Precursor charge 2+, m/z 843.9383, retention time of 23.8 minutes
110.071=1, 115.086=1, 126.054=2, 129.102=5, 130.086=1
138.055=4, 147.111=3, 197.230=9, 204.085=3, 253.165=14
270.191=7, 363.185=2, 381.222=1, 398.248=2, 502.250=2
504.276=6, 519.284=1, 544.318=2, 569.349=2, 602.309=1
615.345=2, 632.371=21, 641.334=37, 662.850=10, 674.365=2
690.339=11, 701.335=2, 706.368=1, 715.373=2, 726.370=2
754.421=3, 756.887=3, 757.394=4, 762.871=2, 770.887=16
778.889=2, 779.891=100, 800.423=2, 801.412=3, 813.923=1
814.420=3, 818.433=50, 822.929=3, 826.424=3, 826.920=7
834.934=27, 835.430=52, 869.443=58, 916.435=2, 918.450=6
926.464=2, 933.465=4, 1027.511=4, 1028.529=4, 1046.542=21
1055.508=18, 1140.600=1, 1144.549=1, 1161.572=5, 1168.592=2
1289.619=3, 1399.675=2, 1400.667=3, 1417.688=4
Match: LRQQDLDGELRSEK (99%)
Molecular formula: C69H119N23O26
Monoisotopic mass: 1685.8697 Da
Precursor mass error: -4.5 ppm
Share of listed intensity explained: 68%
Cleavages seen: 12 of 13
From protein: Cell division cycle 5-like protein (CDC5L, Q99459)
Residues: 242-255
Residues the ladder does not order: L1-R2
Fragment matches: 129.102 [y1-H2O] | 130.086 [y1-NH3] | 147.111 [y1] | 253.165 [b2-NH3] | 270.191 [b2] | 363.185 [y3] | 381.222 [b3-NH3] | 398.248 [b3] | 519.284 [y4] | 615.345 [y5-NH3] | 632.371 [y5] | 641.334 [b5] | 662.850 [b11^2+] | 706.368 [b12^2+] | 754.421 [b6] | 770.887 [b13^2+] | 778.889 [y13-NH3^2+] | 800.423 [y7-H2O] | 801.412 [y7-NH3] | 818.433 [y7] | 834.934 [precursor-H2O^2+] | 835.430 [precursor-NH3^2+] | 869.443 [b7] | 916.435 [y8-NH3] | 926.464 [b8] | 933.465 [y8] | 1027.511 [a9] | 1028.529 [y9-H2O] | 1046.542 [y9] | 1055.508 [b9] | 1140.600 [a10] | 1144.549 [y10-NH3] | 1161.572 [y10] | 1168.592 [b10] | 1289.619 [y11] | 1399.675 [y12-H2O] | 1400.667 [y12-NH3] | 1417.688 [y12]

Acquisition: The biological material was derived from Homo sapiens. Protease: trypsin. Ions fragmented via HCD.